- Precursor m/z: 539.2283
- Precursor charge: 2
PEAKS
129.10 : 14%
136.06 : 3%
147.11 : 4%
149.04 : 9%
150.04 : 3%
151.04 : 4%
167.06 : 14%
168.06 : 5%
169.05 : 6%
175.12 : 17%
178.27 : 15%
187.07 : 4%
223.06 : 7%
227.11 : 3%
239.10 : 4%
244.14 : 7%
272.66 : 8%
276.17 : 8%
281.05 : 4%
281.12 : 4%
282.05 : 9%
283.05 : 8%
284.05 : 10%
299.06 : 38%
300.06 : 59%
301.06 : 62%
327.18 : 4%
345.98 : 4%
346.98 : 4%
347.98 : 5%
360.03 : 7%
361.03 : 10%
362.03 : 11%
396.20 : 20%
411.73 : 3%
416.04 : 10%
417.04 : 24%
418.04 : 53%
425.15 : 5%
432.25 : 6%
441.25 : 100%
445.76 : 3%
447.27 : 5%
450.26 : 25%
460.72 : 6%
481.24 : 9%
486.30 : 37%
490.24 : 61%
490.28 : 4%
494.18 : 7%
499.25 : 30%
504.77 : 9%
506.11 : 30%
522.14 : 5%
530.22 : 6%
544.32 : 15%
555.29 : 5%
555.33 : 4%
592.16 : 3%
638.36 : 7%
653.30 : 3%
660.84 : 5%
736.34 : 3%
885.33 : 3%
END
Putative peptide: SRT(ph)S(ph)PITR
Certainty: 0.90
Lower-ranked matches: S(ph)RTS(ph)PITR, probability 0.05
Positional isomers that this scan does not fully resolve.
Mass error: +0.3 ppm
Backbone bonds with an ion: 5 of 7
Observed mass: 1076.442 Da
Residues the ladder does not order: S1-R2, P5-I6
Ion assignments under the best match:
* 175.12 = y1
* 227.11 = b2-NH3
* 244.14 = b2
* 276.17 = y2
* 327.18 = b3-H3PO4
* 425.15 = b3
* 486.30 = y4
* 490.24 = parent-H3PO4^2
* 494.18 = b4-H3PO4
* 530.22 = parent-H2O^2
* 555.33 = y5-H3PO4
* 592.16 = b4
* 653.30 = y5
* 736.34 = y6-H3PO4
* 885.33 = b7-H2O

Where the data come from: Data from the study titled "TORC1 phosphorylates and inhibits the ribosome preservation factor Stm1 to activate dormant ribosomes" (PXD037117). Species in the dataset: Saccharomyces cerevisiae and Homo sapiens. The sample: extract: phosphopeptides (Fe(III)-IMAC enrichment). Tandem mass spectra were obtained on Orbitrap Fusion Lumos.